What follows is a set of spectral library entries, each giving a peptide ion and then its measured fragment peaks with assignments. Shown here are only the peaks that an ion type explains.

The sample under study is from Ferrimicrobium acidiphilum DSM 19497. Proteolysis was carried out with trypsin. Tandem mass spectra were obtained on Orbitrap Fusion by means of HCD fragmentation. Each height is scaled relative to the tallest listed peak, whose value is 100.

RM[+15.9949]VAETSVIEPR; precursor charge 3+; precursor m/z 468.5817
791.3828 (Intensität 14) b7
773.3651 (Intensität 33) b7-18
700.4053 (Intensität 21) y6
613.3699 (Intensität 20) y5
603.2924 (Intensität 24) b5
514.2997 (Intensität 100) y4
403.2101 (Intensität 13) b3
401.2157 (Intensität 18) y3
387.1860 (Intensität 13) b7-18(2+)
272.1734 (Intensität 47) y2
ID confidence: firm